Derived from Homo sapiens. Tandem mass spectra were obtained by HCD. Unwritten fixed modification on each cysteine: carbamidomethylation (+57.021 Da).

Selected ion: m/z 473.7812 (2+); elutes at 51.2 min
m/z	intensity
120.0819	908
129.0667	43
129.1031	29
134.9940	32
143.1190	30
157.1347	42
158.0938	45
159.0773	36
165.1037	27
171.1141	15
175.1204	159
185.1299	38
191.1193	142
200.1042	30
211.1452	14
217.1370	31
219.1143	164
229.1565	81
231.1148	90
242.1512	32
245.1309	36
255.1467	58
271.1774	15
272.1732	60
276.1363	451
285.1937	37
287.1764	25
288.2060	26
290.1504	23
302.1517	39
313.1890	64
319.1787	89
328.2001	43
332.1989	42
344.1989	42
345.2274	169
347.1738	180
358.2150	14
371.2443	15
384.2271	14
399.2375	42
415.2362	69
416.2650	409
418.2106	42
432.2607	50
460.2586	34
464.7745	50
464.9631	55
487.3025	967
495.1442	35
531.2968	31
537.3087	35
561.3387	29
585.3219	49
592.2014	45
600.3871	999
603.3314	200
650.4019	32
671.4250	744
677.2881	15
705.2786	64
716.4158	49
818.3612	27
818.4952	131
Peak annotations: y6 600.3871, y5 487.3025, F immonium 120.0819, y7 671.4250, b3 276.1363, y4 416.2650, b4 347.1738, y3 345.2274, int(AF) 219.1143, y1 175.1204, int(AF-CO) 191.1193, y8 818.4952, a4 319.1787, int(LAAG) 313.1890, precursor-H2O++ 464.7745, a5 432.2607, y1-NH3 158.0938, b2 129.0667, y3-NH3 328.2001, int(AL-CO) 157.1347, y4-NH3 399.2375, int(FAL) 332.1989, int(AL) 185.1299, b5 460.2586, int(AGL) 242.1512, b6 531.2968, int(GL-CO) 143.1190, int(AAG) 200.1042, y2 288.2060, int(AFA) 290.1504, y2-NH3 271.1774, int(GL) 171.1141
Shortlist: {"GAFALAAGLR": "very high, 99%"}
PTMs: none
Error: +8.7 ppm
Cleavages seen: 8 of 9
Protein match: Nicotinate phosphoribosyltransferase (NAPRT, Q6XQN6)
Location: 52-61
Protein's organism: Homo sapiens
Residues the ladder does not order: G1-A2